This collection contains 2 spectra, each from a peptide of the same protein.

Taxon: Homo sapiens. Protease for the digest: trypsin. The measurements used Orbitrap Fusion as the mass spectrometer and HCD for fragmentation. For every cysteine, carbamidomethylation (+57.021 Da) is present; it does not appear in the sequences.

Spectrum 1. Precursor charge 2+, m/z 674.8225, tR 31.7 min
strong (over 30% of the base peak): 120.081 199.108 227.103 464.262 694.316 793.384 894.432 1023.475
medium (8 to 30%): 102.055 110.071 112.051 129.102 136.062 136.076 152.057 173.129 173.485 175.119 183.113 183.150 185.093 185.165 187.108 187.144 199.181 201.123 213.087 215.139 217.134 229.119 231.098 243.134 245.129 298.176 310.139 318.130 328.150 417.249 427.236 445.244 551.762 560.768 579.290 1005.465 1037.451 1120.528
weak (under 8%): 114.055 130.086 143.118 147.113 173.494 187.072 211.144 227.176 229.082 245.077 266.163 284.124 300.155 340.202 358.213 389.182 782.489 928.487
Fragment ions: y1 +R at 175.12, y4 +AFA at 464.26, y5 +D at 579.29, y6 +D at 694.32, y7 +V at 793.38, y8 +T at 894.43, y9 +E at 1023.48, y10 +P at 1120.53, y10++ at 560.77, b2 +LD at 229.12, y9-H2O at 1005.47, y10-H2O++ at 551.76, a2 at 201.12, a3 at 298.18, int(DP-CO) at 185.09, int(DA) at 187.07, int(PE-CO) at 199.11, int(DP) at 213.09, int(PE) at 227.10, int(ET) at 231.10, int(PET-H2O) at 310.14, int(PET) at 328.15, imm. E at 102.06, imm. F at 120.08
Candidate: LDPETVDDAFAR
P(correct): 99%

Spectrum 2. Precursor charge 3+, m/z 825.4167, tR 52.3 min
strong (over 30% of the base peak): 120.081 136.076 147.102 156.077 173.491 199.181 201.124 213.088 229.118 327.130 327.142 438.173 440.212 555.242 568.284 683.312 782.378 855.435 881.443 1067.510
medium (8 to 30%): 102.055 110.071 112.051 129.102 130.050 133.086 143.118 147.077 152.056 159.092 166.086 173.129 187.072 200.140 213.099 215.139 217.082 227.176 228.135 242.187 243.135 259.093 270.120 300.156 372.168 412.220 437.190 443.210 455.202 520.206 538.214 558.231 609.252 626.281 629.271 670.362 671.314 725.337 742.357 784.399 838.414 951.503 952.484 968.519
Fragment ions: y1 +H at 156.08, y2 +G at 213.10, y3 +G at 270.12, y4 +G at 327.14, y5 +Q at 455.20, y6 +L at 568.28, y7 +D at 683.31, y8 +V at 782.38, y9 +V at 881.44, y10 +A at 952.48, y11 +D at 1067.51, b2 +LI at 227.18, b6 at 670.36, b7 +N at 784.40, b8 +A at 855.44, b9 +I at 968.52, y5-NH3 at 438.17, b8-NH3 at 838.41, b9-NH3 at 951.50, a2 at 199.18, int(AD) at 187.07, int(NL-CO) at 200.14, int(LD-CO) at 201.12, int(PD) at 213.09, int(NL) at 228.14, int(LD) at 229.12, int(IAD) at 300.16, int(PDN) at 327.13, int(AWN) at 372.17, int(IPDN) at 440.21, int(PDNLD) at 555.24, int(PDNLDA) at 626.28, imm. H at 110.07, imm. W at 159.09
Candidate: LIADAWNAIPDNLDAVVDLQGGGH
P(correct): 99%

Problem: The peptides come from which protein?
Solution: 72 kDa type IV collagenase (MMP2, P08253).

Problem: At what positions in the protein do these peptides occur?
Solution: LDPETVDDAFAR (135-146), LIADAWNAIPDNLDAVVDLQGGGH (605-628).

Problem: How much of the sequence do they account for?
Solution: 36 of 660 residues covered (5%).